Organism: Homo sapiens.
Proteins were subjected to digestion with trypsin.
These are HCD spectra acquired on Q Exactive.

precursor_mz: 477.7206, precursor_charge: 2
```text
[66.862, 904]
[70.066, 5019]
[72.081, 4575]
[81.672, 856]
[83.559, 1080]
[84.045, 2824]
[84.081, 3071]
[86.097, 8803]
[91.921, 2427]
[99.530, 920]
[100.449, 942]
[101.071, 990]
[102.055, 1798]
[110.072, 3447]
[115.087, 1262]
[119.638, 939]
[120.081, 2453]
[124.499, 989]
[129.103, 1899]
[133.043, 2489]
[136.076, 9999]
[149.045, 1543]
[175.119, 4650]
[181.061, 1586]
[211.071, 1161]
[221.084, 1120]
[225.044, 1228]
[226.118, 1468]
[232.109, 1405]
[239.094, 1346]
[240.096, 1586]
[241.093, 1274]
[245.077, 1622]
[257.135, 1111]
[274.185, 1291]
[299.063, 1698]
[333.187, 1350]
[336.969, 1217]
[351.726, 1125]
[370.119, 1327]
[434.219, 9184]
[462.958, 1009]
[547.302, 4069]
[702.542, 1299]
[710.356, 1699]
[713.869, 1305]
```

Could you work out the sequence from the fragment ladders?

Converting the precursor at m/z 477.7206 (2+) to neutral mass gives 953.427 Da.

Take water plus a proton (19.018) as the start and read the y series from the C-terminus:
y1 175.119: +156.101 = R
y2 274.185: +99.066 = V
y3 434.219: +160.034 = C(+57.02)
y4 547.302: +113.083 = L/I
y5 710.356: +163.054 = Y
Step from the final y ion to the whole peptide (MH+): 244.08 = possibly D + E, or M(+15.99) + P (order not shown)

From these steps alone: [244.08 Da]YLC[Carbamidomethyl]VR. L is written for L/I.

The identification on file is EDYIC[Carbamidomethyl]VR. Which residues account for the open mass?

244.08 = ED (calculated 244.070)
The peptide's calculated mass is 953.428 Da.

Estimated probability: 0.95
Assigned peaks: 175.12 y1 +R, 274.19 y2 +V, 434.22 y3 +C[Carbamidomethyl], 547.30 y4 +I, 710.36 y5 +Y, 245.08 b2 +ED, 102.06 a1, 72.08 Imm-V, 84.05 Imm-E-H2O, 86.10 Imm-L/I, 133.04 Imm-C(cam), 136.08 Imm-Y